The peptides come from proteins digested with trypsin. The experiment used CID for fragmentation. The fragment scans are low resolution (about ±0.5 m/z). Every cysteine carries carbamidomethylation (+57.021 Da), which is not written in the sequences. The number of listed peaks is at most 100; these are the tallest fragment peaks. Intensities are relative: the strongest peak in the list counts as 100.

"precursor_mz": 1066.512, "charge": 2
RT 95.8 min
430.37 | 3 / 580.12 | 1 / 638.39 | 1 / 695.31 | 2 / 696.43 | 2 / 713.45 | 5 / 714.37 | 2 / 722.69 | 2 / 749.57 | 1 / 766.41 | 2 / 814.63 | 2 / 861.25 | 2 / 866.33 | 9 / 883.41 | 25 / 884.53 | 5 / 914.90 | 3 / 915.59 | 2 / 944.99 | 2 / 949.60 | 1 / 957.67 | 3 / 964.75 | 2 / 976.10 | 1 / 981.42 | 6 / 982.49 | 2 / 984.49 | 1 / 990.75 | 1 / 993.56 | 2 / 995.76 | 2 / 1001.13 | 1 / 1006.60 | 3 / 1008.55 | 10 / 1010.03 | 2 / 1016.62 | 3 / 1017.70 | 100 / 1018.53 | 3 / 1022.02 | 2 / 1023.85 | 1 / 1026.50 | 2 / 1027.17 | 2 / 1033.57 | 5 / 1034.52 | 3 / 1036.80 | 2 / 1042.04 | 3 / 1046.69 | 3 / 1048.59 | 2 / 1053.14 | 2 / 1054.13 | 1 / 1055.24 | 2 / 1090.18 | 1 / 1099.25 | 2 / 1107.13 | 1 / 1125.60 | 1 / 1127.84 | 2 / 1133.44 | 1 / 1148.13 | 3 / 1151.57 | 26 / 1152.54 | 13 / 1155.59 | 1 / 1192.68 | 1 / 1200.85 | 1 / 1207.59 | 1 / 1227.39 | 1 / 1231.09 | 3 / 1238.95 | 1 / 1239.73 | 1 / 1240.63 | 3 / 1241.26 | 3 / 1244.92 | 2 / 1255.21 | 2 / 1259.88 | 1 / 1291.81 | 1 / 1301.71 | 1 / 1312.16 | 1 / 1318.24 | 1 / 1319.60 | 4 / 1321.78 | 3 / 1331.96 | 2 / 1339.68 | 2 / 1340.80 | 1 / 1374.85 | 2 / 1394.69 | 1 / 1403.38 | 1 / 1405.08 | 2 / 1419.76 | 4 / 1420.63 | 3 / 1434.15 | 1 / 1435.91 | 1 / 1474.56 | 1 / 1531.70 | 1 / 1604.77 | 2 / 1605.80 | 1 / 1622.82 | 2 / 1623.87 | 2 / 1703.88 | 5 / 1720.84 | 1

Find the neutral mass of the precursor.
Taking the proton mass 1.00728 off the m/z and then multiplying by 2 gives 2131.009 Da.

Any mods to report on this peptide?
Reportable modification: yes; phosphorylation on S9.

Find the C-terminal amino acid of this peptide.
K, that is, lysine.

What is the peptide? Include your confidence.
FGVPAEGRS(ph)PPPFPGEPWK, probability 0.90

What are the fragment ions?
430.37 [y3], 713.45 [y6], 714.37 [y6 M+1], 866.33 [y16-H3PO4^2+ or y15^2+], 883.41 [b9-H3PO4], 884.53 [b9-H3PO4 M+1], 957.67 [y8], 981.42 [b9], 982.49 [b9 M+1], 1017.70 [parent-H3PO4^2+], 1036.80 [y9-H2O], 1151.57 [y10], 1152.54 [y10 M+1], 1321.78 [b13-H3PO4], 1419.76 [b13], 1420.63 [b13 M+1]

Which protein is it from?
Heat shock protein beta-8 (Hspb8, Q9JK92), residues 79 to 97.

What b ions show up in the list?
b9 and b13.

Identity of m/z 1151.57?
m/z: 1151.57 | Ion: y10 | Description: the last 10 residues (PPPFPGEPWK), charge 1+